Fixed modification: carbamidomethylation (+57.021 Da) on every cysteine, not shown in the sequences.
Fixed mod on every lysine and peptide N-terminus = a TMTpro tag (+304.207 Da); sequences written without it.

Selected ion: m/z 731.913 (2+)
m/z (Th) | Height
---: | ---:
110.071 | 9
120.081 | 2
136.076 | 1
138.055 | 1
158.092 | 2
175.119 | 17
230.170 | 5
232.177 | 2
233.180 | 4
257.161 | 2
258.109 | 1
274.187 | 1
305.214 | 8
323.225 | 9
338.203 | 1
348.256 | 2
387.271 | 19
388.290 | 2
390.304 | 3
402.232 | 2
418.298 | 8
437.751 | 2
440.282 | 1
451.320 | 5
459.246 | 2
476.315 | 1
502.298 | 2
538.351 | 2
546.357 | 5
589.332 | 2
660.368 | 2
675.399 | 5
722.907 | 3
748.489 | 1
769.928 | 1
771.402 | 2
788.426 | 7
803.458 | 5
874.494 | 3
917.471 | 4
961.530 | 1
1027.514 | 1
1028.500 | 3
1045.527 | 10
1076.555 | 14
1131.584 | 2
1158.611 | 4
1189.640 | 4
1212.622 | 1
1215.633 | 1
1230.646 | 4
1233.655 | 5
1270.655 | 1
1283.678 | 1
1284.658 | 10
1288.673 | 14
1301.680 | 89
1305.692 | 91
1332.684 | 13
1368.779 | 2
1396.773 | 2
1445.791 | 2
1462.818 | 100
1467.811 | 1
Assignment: LQEQASDLVR [very high, 99%]
Backbone bonds with an ion: 9 of 9
Order not fixed by the main ion series: none
Matched peaks:
- 175.12: y1
- 274.19: y2
- 387.27: y3
- 502.30: y4
- 589.33: y5
- 660.37: y6
- 788.43: y7
- 917.47: y8
- 1045.53: y9
- 418.30: b1
- 546.36: b2
- 675.40: b3
- 803.46: b4
- 874.49: b5
- 961.53: b6
- 1076.56: b7
- 1189.64: b8
- 158.09: y1-NH3
- 257.16: y2-NH3
- 771.40: y7-NH3
- 1027.51: y9-H2O
- 1028.50: y9-NH3
- 390.30: a1
- 722.91: p-H2O^2
- 1462.82: p
- 305.21: cleaved tag

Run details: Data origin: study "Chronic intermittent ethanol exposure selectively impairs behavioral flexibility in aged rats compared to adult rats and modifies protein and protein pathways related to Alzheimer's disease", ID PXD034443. Sample: Rattus norvegicus. Sample details: material: hippocampus; time: aged (70 weeks old at start); tmt mix: ethanol gavage and water gavage rats; fraction: 18. The protein sample was treated with trypsin for digestion. Data acquired on Q Exactive HF.